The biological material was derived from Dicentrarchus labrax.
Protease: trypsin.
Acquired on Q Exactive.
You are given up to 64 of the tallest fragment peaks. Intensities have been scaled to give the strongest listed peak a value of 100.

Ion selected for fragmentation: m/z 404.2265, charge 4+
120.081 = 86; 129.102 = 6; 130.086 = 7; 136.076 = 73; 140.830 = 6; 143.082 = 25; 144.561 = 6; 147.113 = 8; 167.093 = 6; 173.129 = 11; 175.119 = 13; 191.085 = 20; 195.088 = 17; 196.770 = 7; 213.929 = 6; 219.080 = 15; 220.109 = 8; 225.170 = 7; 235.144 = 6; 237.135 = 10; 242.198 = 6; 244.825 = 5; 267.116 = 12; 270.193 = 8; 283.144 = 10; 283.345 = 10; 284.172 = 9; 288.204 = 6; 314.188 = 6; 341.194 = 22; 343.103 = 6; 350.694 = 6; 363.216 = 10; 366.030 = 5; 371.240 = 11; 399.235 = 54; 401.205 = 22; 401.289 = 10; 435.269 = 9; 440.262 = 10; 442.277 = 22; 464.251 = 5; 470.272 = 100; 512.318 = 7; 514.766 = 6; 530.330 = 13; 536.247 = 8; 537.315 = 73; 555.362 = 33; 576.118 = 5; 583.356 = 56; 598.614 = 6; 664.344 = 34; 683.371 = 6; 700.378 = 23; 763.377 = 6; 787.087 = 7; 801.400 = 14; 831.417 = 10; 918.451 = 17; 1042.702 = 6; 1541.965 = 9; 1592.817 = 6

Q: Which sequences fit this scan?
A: RIEAIISMYPVGHK
Conf.: very high

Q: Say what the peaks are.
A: 129.102 y1-18 | 130.086 y1-17 | 136.076 Imm-Y | 147.113 y1 | 167.093 int. GH-28 | 191.085 int. SM-28 | 195.088 int. GH | 219.080 int. SM | 242.198 a2 | 270.193 b2 | 284.172 y2 | 341.194 y3 | 350.694 y6(2+) | 371.240 a3 | 399.235 b3 | 440.262 y4 | 442.277 a4 | 470.272 b4 | 537.315 y5 | 555.362 a5 | 583.356 b5 | 664.344 y12-17(2+) | 700.378 y6 | 831.417 y7 | 918.451 y8

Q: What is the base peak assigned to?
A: The ion at m/z 470.272 is b4, corresponding to the first 4 residues (RIEA), charge 1+.